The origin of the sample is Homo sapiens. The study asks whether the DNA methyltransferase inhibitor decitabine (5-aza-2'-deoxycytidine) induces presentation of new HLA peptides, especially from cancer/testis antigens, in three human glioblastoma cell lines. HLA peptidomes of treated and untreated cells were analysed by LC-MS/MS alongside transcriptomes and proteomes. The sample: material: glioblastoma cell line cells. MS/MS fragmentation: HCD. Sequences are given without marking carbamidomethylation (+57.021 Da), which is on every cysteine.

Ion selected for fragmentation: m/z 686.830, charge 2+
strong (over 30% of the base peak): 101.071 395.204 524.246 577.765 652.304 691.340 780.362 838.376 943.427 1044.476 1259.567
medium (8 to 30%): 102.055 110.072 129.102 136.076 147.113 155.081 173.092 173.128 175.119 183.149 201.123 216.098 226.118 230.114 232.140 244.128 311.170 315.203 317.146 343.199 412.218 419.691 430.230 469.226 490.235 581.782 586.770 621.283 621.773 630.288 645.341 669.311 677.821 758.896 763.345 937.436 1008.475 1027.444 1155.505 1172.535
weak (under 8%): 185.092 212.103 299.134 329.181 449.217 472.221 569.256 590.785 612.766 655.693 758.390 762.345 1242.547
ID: ISQTYQQQ[+0.9840]YGR
Certainty: good, 95%
Mods: deamidation on Q8; Calculated mass: 1371.6419 Da; Cleavages seen: 10 of 10; Species: Homo sapiens; Observed mass: 1371.645 Da
Peak labels: y8 (1044.476), y7 (943.427), y6 (780.362), immonium Q (101.071), y5 (652.304), y9-H2O^2 (577.765), y10 (1259.567), y3 (395.204), y4 (524.246), internal SQ (216.098), y2 (232.140), y9 (1172.535), b3-H2O (311.170), b2 (201.123), a2 (173.128), parent-H2O^2 (677.821), y1 (175.119), y10-H2O^2 (621.283), immonium Y (136.076), b4 (430.230), internal QT (230.114), y9^2 (586.770), internal SQT (317.146), y10^2 (630.288), b4-H2O (412.218), y6-NH3 (763.345), y9-NH3 (1155.505), y10-NH3^2 (621.773), y8-NH3 (1027.444), y7^2 (472.221), b3 (329.181), internal SQT-H2O (299.134), internal QT-H2O (212.103), y10-NH3 (1242.547)